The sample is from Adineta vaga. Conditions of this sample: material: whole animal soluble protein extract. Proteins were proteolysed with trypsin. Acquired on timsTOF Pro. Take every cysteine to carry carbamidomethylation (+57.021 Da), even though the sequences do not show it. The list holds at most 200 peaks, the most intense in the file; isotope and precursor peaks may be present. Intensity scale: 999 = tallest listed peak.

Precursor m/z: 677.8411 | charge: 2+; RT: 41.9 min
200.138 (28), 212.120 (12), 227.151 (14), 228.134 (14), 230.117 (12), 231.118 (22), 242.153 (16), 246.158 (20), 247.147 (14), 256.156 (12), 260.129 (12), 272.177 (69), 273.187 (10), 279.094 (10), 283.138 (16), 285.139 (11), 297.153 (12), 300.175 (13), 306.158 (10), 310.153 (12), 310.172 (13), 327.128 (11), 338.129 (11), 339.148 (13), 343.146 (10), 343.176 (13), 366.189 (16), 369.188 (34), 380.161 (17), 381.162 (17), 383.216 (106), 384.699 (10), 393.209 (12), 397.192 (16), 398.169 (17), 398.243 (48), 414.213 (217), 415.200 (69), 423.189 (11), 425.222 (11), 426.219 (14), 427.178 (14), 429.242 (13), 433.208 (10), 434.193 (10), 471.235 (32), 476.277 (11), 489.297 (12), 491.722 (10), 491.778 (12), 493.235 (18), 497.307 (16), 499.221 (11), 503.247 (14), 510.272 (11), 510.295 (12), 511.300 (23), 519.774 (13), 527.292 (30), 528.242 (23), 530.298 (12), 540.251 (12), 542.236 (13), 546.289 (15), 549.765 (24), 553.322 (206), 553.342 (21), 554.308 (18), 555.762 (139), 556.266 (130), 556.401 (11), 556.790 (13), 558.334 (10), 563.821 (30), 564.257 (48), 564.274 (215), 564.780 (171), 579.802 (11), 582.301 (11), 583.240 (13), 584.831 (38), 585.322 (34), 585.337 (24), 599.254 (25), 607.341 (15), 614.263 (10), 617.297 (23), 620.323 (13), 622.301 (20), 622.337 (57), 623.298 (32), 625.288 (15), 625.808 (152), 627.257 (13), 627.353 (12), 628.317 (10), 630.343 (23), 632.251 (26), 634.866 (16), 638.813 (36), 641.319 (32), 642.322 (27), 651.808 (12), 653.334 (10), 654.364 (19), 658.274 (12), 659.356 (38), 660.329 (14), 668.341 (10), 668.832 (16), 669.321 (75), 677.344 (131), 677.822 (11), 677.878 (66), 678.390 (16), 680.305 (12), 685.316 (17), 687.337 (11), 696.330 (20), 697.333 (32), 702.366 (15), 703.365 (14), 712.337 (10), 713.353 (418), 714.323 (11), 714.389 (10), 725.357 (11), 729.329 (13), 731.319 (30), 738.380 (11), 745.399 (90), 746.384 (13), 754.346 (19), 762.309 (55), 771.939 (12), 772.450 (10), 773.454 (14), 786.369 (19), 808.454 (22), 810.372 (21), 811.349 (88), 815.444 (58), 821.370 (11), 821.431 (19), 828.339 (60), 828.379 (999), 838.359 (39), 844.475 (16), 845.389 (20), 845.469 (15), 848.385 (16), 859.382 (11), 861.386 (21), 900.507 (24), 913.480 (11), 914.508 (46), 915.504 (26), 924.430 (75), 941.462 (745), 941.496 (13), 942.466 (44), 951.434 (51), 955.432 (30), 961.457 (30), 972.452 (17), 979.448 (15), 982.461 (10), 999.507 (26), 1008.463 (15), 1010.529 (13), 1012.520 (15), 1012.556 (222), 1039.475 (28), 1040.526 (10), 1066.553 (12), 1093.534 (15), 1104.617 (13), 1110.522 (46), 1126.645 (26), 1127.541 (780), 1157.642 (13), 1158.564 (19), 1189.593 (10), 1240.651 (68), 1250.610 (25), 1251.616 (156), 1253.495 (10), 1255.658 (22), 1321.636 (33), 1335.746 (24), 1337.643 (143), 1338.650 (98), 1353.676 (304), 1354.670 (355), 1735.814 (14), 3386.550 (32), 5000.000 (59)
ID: NIWIDCGIHAR (99%)
PTMs: only the fixed ones
Calculated monoisotopic mass: 1353.6612 Da
Bond coverage: 8 of 10
Precursor neutral mass: 1353.668 Da
Fragment annotation: 200.14 a2+, 228.13 b2+, 246.16 y2+, 366.19 y3-NH3+, 383.22 y3+, 397.19 b3-NH3+, 414.21 b3+, 415.20 internal-WID, 471.24 y8++, 510.27 b4-NH3+, 527.29 b4+, 553.32 y5+, 555.76 y9-NH3++, 556.27 y9-NH3++ isotope, 564.27 y9++, 564.78 y9++ isotope, 668.83 p-H2O++, 669.32 p-NH3++, 696.33 y6-NH3+, 713.35 y6+, 810.37 y7-H2O+, 811.35 y7-NH3+, 828.38 y7+, 859.38 b7+, 924.43 y8-NH3+, 941.46 y8+, 942.47 y8+ isotope, 955.43 b8-NH3+, 972.45 b8+, 1110.52 y9-NH3+, 1127.54 y9+, 1354.67 p+